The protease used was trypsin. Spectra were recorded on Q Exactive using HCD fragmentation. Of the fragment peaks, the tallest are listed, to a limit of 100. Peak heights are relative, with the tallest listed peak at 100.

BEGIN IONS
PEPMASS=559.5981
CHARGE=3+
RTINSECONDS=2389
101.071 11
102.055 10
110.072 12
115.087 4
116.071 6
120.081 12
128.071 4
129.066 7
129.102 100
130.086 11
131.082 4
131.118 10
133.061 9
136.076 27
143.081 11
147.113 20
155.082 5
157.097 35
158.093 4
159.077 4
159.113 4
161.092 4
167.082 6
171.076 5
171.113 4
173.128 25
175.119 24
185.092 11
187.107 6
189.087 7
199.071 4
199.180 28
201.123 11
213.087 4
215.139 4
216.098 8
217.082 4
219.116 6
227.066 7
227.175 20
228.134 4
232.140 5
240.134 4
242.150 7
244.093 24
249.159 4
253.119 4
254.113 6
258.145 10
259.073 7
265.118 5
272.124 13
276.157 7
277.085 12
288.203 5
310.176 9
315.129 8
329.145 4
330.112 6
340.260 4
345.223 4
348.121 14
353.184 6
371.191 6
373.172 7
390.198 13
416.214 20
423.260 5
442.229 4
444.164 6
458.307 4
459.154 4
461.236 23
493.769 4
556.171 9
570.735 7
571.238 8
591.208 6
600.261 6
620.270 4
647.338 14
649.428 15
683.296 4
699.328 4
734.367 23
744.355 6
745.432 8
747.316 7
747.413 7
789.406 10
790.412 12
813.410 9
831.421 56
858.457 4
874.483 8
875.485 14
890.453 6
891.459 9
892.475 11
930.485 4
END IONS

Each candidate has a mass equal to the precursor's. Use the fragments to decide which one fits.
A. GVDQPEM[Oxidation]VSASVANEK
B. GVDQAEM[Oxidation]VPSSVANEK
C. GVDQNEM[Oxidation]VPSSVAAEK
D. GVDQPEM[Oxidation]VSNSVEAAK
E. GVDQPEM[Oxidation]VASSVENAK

B, i.e. GVDQAEM[Oxidation]VPSSVANEK. The b and y ion matches total 7 for A, 12 for B, 4 for C, 3 for D and 6 for E.

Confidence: 99%
Peak annotations:
ion	m/z
imm Q	101.071
imm E	102.055
a2	129.102
y1-NH3	130.086
y1	147.113
b2	157.097
b3-H2O	254.113
y2-H2O	258.145
b3	272.124
y2	276.157
int DQA	315.129
int QAE	329.145
int AEM[Oxidation]-H2O	330.112
int AEM[Oxidation]	348.121
int VPSS	371.191
y3-NH3	373.172
y3	390.198
y8(2+)	416.214
int PSSVA	442.229
y4	461.236
b6	600.261
y6	647.338
b7-CH4SO	683.296
y7	734.367
y8-H2O	813.410
y8	831.421
y9	930.485